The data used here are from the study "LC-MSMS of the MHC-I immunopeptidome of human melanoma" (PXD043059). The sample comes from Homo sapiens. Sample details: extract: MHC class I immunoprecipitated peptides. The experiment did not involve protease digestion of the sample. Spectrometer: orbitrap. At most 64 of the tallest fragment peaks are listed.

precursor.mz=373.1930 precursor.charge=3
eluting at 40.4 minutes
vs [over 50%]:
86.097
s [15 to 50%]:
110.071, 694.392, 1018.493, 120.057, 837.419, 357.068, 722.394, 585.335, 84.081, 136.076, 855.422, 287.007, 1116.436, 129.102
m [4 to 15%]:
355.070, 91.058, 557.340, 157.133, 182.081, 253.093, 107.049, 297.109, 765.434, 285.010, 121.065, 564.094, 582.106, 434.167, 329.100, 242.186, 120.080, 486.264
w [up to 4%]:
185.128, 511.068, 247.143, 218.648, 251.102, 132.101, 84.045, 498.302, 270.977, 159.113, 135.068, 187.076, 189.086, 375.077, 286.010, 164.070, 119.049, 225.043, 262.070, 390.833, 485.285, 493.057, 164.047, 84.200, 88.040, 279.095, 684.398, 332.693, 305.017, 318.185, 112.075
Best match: VSERIVHDY
Match confidence: 98%
Other possibilities: none close
Calculated mass: 1116.5564 Da | Error: +0.7 ppm | Cleavages seen: 5 of 8 | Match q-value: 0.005 | Source protein: Histone acetyltransferase p300 (EP300, Q09472) | Residues: 1475-1483 | Protein's organism: Homo sapiens | Precursor neutral mass: 1116.557 Da | Order not shown by the fragments: S2-I5
Peak labels: 182.081 [y1], 297.109 [y2], 434.167 [y3], 1018.493 [y8], 585.335 [b5], 684.398 [b6], 164.070 [y1-H2O], 279.095 [y2-H2O], 159.113 [a2], 557.340 [a5], 486.264 [int(SERI)], 498.302 [int(ERIV)], 84.045 [imm. E-H2O], 86.097 [imm. L/I], 88.040 [imm. D], 110.071 [imm. H], 136.076 [imm. Y]